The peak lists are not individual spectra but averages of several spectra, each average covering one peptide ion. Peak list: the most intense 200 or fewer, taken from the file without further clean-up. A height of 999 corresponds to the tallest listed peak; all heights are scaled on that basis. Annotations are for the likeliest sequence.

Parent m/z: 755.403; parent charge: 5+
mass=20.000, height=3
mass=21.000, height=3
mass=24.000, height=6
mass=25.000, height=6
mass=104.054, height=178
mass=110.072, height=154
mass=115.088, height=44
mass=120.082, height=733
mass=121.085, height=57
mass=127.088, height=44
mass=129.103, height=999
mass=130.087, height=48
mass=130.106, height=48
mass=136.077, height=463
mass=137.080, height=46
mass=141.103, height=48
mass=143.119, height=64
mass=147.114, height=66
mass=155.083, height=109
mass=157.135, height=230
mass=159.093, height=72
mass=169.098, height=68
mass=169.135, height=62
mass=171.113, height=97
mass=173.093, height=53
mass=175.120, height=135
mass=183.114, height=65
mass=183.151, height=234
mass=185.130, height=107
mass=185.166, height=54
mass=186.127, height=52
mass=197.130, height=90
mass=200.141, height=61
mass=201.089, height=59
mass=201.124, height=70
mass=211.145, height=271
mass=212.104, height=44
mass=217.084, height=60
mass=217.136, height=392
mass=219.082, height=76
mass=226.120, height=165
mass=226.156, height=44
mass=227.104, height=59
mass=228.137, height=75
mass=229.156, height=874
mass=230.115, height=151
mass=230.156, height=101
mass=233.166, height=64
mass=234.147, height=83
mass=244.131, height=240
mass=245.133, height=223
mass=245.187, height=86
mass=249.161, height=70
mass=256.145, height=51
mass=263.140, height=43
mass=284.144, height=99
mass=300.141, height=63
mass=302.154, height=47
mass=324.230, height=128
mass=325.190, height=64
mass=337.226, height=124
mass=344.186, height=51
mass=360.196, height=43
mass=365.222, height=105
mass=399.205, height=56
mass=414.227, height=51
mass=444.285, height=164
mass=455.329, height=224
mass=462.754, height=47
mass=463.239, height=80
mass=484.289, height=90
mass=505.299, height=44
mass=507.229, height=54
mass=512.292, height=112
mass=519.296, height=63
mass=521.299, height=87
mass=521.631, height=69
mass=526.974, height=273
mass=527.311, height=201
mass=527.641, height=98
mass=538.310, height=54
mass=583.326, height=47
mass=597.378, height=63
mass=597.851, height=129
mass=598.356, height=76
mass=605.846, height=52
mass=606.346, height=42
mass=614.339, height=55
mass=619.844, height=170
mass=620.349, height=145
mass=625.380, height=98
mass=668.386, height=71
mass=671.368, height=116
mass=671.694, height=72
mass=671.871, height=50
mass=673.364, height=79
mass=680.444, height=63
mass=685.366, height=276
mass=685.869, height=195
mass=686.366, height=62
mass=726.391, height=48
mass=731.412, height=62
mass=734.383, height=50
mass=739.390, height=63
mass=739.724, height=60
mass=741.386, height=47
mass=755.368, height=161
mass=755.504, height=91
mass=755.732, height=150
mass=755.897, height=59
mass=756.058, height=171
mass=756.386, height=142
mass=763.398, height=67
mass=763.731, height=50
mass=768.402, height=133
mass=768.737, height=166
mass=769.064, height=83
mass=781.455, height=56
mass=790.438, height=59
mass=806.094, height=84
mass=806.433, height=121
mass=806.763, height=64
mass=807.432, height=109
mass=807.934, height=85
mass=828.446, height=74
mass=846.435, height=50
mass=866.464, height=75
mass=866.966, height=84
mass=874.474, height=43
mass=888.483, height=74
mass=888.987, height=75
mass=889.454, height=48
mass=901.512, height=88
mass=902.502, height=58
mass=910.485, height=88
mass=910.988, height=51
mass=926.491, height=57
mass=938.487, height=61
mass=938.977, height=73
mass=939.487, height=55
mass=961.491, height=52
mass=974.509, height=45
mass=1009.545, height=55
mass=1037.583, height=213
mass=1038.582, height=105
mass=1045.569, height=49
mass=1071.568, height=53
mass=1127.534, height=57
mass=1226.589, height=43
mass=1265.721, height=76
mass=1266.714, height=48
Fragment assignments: 147.11: y(1), 234.15: y(2), 444.29: y(4), 731.41: y(7), 846.44: y(8), 484.29: b(4), 538.31: b(10) 2+, 619.84: b(11) 2+, 685.37: b(12) 2+, 938.49: b(16) 2+, 1009.55: b(18) 2+, 673.36: b(18) 3+, 129.10: y(1)-H2O, 130.09: y(1)-NH3, 828.45: y(8)-H2O, 1071.57: y(20)-H2O 2+, 507.23: internal-PFFD, 104.05: imm(M), 120.08: imm(F), 136.08: imm(Y), 121.09: imm(F) isotope, 130.11: y(1)-H2O isotope, 137.08: imm(Y) isotope, 620.35: b(11) 2+ isotope, 685.87: b(12) 2+ isotope, 686.37: b(12) 2+ 2nd isotope, 938.98: b(16) 2+ isotope, 939.49: b(16) 2+ 2nd isotope
Likeliest peptide: GRNRPPQGLVYMPFFDAAQLVNKLTLDATDPLSK [0.90]
Molecular formula: C170H270N46O49S | Intensity explained: 28% | Bond coverage: 11 of 33 | From protein: Periplasmic nitrate reductase (napA, P33937) | Position in protein: 781-814 | Taxon: Escherichia coli

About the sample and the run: This sample is of Escherichia coli origin. Fragmentation = HCD.